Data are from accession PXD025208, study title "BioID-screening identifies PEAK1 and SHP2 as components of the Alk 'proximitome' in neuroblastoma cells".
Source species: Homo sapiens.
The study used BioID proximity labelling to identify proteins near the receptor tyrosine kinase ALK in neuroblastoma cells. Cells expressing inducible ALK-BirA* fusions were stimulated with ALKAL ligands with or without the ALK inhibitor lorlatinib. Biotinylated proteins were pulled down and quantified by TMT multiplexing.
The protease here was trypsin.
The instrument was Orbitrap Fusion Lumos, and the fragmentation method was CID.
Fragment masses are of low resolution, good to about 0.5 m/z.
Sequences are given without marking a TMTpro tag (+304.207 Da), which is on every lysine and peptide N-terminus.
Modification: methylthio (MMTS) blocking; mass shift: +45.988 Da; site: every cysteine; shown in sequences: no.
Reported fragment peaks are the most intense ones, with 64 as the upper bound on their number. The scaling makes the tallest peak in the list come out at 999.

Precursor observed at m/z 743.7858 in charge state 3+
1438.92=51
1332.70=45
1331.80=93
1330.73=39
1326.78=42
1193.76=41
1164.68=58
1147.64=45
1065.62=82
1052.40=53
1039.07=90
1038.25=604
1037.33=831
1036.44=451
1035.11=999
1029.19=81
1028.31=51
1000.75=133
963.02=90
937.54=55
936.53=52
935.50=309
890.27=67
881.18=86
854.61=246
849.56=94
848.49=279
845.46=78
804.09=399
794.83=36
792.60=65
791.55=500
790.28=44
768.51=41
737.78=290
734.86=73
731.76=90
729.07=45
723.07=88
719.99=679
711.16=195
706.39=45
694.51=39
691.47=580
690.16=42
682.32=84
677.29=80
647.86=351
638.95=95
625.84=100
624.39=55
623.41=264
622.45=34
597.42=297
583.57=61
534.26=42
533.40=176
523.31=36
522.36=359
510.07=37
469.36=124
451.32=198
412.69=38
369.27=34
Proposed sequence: KSLQQTSGPATAK, probability 0.99
Modifications: only the fixed ones
Formula: C79[13C]21H172N20[15N]6O29
Theoretical neutral mass: 2228.3310 Da
Precursor error: +2.0 ppm
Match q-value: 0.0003
Protein's organism: Homo sapiens
Assignments:
- 369.27: b1(2+)
- 412.69: b2(2+)
- 451.32: y1
- 469.36: b3(2+)
- 522.36: y2
- 523.31: y2 isotope
- 533.40: b4(2+)
- 597.42: b5(2+)
- 623.41: y3
- 624.39: y3 isotope
- 638.95: b6-H2O(2+)
- 647.86: b6(2+)
- 682.32: b7-H2O(2+)
- 691.47: b7(2+)
- 711.16: b8-H2O(2+)
- 719.99: b8(2+)
- 768.51: b9(2+)
- 791.55: y5
- 792.60: y5 isotope
- 804.09: b10(2+)
- 845.46: b11-H2O(2+)
- 848.49: y6
- 849.56: y6 isotope
- 854.61: b11(2+)
- 881.18: b12-H2O(2+)
- 890.27: b12(2+)
- 935.50: y7
- 936.53: y7 isotope
- 937.54: b3
- 1036.44: y8
- 1065.62: b4
- 1147.64: y9-NH3
- 1164.68: y9
- 1193.76: b5
- 1438.92: b8